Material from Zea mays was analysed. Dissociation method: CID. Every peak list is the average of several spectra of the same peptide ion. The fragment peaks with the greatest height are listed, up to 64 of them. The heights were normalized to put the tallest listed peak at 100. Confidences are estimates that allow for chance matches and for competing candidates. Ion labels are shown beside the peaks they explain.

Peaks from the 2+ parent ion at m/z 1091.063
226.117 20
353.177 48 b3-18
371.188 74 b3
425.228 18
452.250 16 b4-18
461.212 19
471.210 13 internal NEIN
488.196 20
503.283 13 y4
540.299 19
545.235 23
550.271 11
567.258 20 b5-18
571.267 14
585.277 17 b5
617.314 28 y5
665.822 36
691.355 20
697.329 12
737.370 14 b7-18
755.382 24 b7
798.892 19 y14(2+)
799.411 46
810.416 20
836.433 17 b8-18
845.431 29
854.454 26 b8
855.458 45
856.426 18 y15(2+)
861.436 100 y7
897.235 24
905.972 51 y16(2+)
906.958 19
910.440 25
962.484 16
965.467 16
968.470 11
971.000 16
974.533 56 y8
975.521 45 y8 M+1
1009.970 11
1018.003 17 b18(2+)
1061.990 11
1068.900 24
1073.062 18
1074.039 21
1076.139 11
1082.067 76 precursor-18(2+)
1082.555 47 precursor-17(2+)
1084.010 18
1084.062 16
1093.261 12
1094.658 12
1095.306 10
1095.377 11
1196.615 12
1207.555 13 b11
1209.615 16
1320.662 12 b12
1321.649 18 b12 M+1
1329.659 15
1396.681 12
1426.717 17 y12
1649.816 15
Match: EIQVDGLVTHDIPFNEINK (99%)
Mods: none; Elemental formula: C97H153N25O32; Matched intensity: 52%; Backbone bonds with an ion: 10 of 18